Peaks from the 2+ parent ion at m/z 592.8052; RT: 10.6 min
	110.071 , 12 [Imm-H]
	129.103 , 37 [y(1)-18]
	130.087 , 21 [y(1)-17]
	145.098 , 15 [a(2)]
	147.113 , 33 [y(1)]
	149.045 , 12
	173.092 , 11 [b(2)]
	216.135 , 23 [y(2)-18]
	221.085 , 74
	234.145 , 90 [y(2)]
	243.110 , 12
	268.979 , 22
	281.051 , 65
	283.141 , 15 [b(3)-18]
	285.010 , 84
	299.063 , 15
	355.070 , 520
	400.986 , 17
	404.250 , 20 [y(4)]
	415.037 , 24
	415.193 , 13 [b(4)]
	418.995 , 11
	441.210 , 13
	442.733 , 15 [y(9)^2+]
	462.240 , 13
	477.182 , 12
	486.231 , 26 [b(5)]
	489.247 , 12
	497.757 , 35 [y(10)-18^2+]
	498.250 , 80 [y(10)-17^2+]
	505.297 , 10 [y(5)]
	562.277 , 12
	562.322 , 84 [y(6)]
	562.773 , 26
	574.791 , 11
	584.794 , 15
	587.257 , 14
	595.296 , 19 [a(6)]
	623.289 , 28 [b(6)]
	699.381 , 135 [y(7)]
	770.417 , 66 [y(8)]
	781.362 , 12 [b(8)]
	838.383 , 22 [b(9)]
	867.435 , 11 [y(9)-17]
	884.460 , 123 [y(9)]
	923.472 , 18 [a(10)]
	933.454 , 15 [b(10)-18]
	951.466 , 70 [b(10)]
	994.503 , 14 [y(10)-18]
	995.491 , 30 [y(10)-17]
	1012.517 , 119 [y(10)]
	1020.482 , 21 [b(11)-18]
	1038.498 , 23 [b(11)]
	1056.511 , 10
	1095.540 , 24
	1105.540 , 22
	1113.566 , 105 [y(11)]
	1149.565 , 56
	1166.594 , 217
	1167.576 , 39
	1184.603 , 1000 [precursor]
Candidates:
* ATQNAHGTGISK, secure, 99%
Mass error: +1.1 ppm
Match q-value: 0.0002
From protein: Forkhead box protein J3 (FOXJ3, Q9UPW0)
Location: 44-55
Observed mass: 1183.596 Da
Order not fixed by the main ion series: none

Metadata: Sample origin: Homo sapiens. The sample: material: primary tumor tissue (colon); clinical group: colorectal adenocarcinoma; extract: HLA class I peptides (W6/32 immunoprecipitation). The analysis was done without digesting the sample with a protease. Measured on Orbitrap Ascend.